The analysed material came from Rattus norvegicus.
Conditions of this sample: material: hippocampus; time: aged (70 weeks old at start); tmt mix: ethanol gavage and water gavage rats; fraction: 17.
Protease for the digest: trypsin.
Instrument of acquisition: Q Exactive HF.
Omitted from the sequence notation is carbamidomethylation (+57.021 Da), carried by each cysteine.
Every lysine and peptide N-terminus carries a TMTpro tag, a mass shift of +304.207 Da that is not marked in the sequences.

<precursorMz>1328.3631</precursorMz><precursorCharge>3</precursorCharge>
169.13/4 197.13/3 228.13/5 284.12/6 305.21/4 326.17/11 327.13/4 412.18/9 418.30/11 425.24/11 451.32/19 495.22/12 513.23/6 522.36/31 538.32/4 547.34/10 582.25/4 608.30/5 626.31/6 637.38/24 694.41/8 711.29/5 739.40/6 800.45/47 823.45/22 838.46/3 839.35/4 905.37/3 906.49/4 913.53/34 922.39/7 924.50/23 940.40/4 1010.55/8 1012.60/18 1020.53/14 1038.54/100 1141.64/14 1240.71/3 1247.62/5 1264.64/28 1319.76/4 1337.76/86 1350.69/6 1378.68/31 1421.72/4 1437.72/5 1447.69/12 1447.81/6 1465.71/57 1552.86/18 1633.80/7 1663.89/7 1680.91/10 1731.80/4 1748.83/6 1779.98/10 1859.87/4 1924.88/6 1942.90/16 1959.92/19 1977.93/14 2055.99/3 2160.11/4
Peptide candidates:
1) IEFETNPENSPADQTLIVQSQPVEVIYDAK [99%]
PTMs: only the fixed ones
Elemental formula: C165[13C]14H282N38[15N]4O59
Calculated mass: 3982.0708 Da
Backbone bonds with an ion: 24 of 29
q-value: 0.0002
Order not shown by the fragments: P7-E8, P11-A12, Q14-T15, S20-Q21
Assignments:
169.13/4(int(PV-CO)) 197.13/3(int(PV)) 228.13/5(int(VQ)) 284.12/6(int(PAD)) 305.21/4(intact tag) 326.17/11(int(PVE)) 327.13/4(none) 412.18/9(int(PADQ)) 418.30/11(b1) 425.24/11(int(PVEV)) 451.32/19(y1) 495.22/12(none) 513.23/6(int(PADQT)) 522.36/31(y2) 538.32/4(int(PVEVI)) 547.34/10(b2) 582.25/4(none) 608.30/5(none) 626.31/6(int(PADQTL)) 637.38/24(y3) 694.41/8(b3) 711.29/5(none) 739.40/6(none) 800.45/47(y4) 823.45/22(b4) 838.46/3(none) 839.35/4(none) 905.37/3(none) 906.49/4(b5-H2O) 913.53/34(y5) 922.39/7(none) 924.50/23(b5) 940.40/4(none) 1010.55/8(a6) 1012.60/18(y6) 1020.53/14(b6-H2O) 1038.54/100(b6) 1141.64/14(y7) 1240.71/3(y8) 1247.62/5(b8-NH3) 1264.64/28(b8) 1319.76/4(y9-H2O) 1337.76/86(y9) 1350.69/6(a9) 1378.68/31(b9) 1421.72/4(none) 1437.72/5(a10) 1447.69/12(b10-H2O) 1447.81/6(y10-H2O) 1465.71/57(b10) 1552.86/18(y11) 1633.80/7(b12) 1663.89/7(y12-NH3) 1680.91/10(y12) 1731.80/4(b13-NH3) 1748.83/6(b13) 1779.98/10(y13) 1859.87/4(b14-NH3) 1924.88/6(none) 1942.90/16(none) 1959.92/19(b15-H2O) 1977.93/14(b15) 2055.99/3(none) 2160.11/4(none)